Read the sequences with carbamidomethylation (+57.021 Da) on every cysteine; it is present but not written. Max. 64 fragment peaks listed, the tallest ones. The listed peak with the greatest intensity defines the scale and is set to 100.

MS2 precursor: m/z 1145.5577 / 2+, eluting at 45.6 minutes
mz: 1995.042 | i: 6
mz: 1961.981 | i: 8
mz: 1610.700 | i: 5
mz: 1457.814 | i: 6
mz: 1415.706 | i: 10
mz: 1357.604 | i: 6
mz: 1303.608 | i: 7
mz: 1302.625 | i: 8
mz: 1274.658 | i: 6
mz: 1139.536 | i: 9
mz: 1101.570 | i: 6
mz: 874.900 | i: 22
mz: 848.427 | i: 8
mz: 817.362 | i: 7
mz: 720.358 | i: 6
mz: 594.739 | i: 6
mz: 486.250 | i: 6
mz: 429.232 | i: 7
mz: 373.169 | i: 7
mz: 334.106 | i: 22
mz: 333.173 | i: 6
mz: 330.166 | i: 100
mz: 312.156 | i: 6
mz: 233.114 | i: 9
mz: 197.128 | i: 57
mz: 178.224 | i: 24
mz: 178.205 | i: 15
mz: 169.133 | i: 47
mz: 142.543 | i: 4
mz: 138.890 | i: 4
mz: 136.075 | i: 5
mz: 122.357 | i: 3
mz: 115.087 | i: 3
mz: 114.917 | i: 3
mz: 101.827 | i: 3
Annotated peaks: 136.08 = imm Y, 169.13 = internal VP-CO, 197.13 = internal VP, 233.11 = y2, 312.16 = y3-H2O, 330.17 = y3, 334.11 = internal AM(ox)D, 373.17 = internal SGLD, 429.23 = y4, 486.25 = b5, 720.36 = b7, 817.36 = b14(2+), 848.43 = b8, 874.90 = b15(2+), 1139.54 = b10, 1302.63 = b11, 1303.61 = b11 13C, 1415.71 = b12
Rank 1: ISGLDPHQQYYIAM(ox)DIVPVD [confident]
Chemical formula: C103H156N24O33S | Explained intensity: 75% | Order taken from the database: I1-D5, P6-H7, Q9-Y10, A13-M14, V19-D20

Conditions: The sample: run type: standard; material: synthetic tryptic peptide pool. Tandem mass spectra were obtained on Orbitrap Fusion ETD by means of HCD fragmentation. No biological sample was used; the peptides were synthesised.